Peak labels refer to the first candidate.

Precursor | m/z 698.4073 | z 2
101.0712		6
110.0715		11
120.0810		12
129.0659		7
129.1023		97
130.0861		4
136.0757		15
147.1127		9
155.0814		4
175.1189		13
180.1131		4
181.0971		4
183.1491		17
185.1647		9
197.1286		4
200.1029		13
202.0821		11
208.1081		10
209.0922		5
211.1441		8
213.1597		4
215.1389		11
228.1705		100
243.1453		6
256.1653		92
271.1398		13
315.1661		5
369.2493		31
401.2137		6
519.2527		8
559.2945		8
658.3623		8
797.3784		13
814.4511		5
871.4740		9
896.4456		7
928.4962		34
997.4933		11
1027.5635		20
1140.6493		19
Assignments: 101.0712 = int GA-CO; 129.0659 = int GA; 129.1023 = a1; 175.1189 = y1; 185.1647 = int VI-CO; 213.1597 = int VI; 228.1705 = a2; 256.1653 = b2; 271.1398 = int VGGG; 369.2493 = b3; 559.2945 = y6; 658.3623 = y7; 814.4511 = y9; 871.4740 = y10; 928.4962 = y11; 1027.5635 = y12; 1140.6493 = y13
Interpretation: [Carbamidomethyl]-VVIVGGGVVGANAAR
Estimated confidence: moderate, 65%
Observed mass: 1394.800 Da

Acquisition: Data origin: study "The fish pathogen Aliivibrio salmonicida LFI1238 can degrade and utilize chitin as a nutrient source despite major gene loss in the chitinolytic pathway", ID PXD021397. This sample is of Aliivibrio salmonicida LFI1238 origin. Conditions of this sample: strain: LFI1238; medium: minimal medium with 1% beta-chitin as sole carbon source; time: mid-exponential phase. Digest: trypsin. Acquisition details: instrument Q Exactive, fragmentation HCD.